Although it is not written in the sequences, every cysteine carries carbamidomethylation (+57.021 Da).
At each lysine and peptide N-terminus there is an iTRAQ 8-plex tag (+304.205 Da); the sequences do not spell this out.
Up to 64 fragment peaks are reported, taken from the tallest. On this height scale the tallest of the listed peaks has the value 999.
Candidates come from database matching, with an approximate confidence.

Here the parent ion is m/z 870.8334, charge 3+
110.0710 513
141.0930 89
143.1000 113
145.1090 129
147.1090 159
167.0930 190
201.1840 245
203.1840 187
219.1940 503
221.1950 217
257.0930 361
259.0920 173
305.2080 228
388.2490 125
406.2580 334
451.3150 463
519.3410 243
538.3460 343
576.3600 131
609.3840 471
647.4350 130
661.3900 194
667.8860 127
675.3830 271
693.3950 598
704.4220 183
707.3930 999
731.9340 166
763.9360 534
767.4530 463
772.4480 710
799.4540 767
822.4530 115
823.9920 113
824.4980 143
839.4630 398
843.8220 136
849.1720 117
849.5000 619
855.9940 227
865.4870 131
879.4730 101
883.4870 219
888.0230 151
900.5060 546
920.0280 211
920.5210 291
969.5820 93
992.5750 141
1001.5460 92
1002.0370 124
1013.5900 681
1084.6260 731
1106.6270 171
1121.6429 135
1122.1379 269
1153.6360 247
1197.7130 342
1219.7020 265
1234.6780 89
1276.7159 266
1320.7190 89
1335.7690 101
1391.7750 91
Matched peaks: 451.3150 = y1 +K; 538.3460 = y2 +S; 609.3840 = y3 +A; 772.4480 = y4 +Y; 900.5060 = y5 +Q; 1013.5900 = y6 +L; 1084.6260 = y7 +A; 1197.7130 = y8 +L; 667.8860 = y9++ +H; 1391.7750 = y10 +G; 406.2580 = b1 +T; 519.3410 = b2 +I; 576.3600 = b3 +G; 992.5750 = b7; 1106.6270 = b9 +GG; 1219.7020 = b10 +L; 1276.7159 = b11 +G; 707.3930 = b12++ +H; 763.9360 = b13++ +L; 799.4540 = b14++ +A; 855.9940 = b15++ +L; 920.0280 = b16++ +Q; 1001.5460 = b17++ +Y; 883.4870 = y5-NH3; 849.5000 = prec-CH4SO+++; 110.0710 = immonium H
Candidate: TIGVM[Oxidation]GIGGLGHLALQYASK - 0.99
Modified residues: oxidation on M5; Chemical formula: C103[13C]14H196N30[15N]2O32S; Theoretical neutral mass: 2609.4825 Da; Precursor error: -1.6 ppm; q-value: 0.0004; From protein: Enoyl reductase (ER) domain-containing protein (PHATRDRAFT_30246, B7GA85); Species: Phaeodactylum tricornutum; Order not shown by the fragments: V4-I7

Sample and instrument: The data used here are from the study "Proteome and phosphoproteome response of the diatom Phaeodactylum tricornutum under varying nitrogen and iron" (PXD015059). In terms of species, the sample is from Phaeodactylum tricornutum. Recorded for this sample: material: cells. Protease used: trypsin. Spectrometer: LTQ Orbitrap Velos.